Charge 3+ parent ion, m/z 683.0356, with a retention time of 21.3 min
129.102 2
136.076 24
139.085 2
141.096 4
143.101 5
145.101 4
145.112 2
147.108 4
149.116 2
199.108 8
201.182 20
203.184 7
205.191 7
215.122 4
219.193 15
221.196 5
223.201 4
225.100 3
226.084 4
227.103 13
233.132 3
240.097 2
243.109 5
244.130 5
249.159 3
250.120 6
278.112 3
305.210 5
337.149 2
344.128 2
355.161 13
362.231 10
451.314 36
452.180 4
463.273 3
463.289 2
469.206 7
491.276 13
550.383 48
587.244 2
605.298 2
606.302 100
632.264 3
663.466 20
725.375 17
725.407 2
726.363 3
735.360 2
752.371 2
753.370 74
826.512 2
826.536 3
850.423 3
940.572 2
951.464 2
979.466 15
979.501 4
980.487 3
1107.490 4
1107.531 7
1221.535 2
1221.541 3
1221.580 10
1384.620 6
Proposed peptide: [iTRAQ8plex]-GEDFPEQNYIVK[iTRAQ8plex], 0.99
Mods: an iTRAQ 8-plex tag on the N-terminus and an iTRAQ 8-plex tag on K12 | Formula: C79[13C]14H143N21[15N]2O28 | Calculated monoisotopic mass: 2046.0883 Da | Backbone bonds with an ion: 11 of 11 | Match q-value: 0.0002 | Protein match: Formate dehydrogenase, mitochondrial (Ahy_A05g022553, A0A444Z225) | Protein positions: 363-374
Labelled peaks: 451.314 y(1), 550.383 y(2), 663.466 y(3), 826.536 y(4), 940.572 y(5), 362.231 b(1), 491.276 b(2), 606.302 b(3), 753.370 b(4), 850.423 b(5), 979.466 b(6), 1107.531 b(7), 1221.580 b(8), 1384.620 b(9), 735.360 b(4)-H2O, 463.289 a(2), 725.375 a(4), 951.464 a(6), 199.108 internal PE-CO, 227.103 internal PE, 243.109 internal QN, 250.120 internal NY-CO, 278.112 internal NY, 337.149 internal PEQ-H2O, 355.161 internal PEQ, 469.206 internal PEQN, 632.264 internal PEQNY, 136.076 Imm-Y, 305.210 whole tag

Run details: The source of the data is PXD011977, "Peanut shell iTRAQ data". The sample was taken from Arachis hypogaea. The enzyme used for digestion was trypsin. The instrument used was TripleTOF 5600.